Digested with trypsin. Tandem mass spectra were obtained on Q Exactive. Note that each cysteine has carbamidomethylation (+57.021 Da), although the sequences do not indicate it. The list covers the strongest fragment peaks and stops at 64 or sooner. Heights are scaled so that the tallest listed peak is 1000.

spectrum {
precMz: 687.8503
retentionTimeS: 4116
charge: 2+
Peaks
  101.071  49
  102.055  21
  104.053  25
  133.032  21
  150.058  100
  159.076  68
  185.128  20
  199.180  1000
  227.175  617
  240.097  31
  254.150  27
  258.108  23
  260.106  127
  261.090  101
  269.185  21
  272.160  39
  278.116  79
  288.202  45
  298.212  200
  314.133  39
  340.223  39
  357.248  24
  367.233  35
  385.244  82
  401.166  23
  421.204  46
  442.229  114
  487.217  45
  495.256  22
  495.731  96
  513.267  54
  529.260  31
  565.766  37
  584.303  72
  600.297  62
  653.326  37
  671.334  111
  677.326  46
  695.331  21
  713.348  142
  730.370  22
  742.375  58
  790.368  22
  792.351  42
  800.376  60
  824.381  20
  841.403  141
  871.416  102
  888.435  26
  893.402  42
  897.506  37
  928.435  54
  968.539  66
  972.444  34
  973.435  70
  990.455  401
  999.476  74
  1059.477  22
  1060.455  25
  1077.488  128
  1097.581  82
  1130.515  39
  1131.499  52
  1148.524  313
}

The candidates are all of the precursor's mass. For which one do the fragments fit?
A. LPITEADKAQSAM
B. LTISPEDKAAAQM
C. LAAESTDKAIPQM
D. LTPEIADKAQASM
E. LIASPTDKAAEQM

E
Per candidate, the matched b and y ions number 1 for A, 3 for B, 4 for C, 1 for D and 15 for E.

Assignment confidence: confident
Fragment annotation: Imm-Q (101.071), Imm-E (102.055), Imm-M (104.053), y1 (150.058), internal AS (159.076), internal IA (185.128), a2 (199.180), b2 (227.175), internal EQ-H2O (240.097), internal IAS-H2O (254.150), internal EQ (258.108), y2-H2O (260.106), y2-NH3 (261.090), internal IAS (272.160), y2 (278.116), b3 (298.212), internal PTD (314.133), a4 (357.248), b4-H2O (367.233), b4 (385.244), internal SPTD (401.166), internal PTDK (442.229), y9-NH3^2 (487.217), y9^2 (495.731), internal PTDKA (513.267), y11-H2O^2 (565.766), internal PTDKAA (584.303), y6 (677.326), y7 (792.351), y8 (893.402), b9 (897.506), b10 (968.539), y9-H2O (972.444), y9-NH3 (973.435), y9 (990.455), y10-H2O (1059.477), y10-NH3 (1060.455), y10 (1077.488), b11 (1097.581), y11-H2O (1130.515), y11-NH3 (1131.499), y11 (1148.524)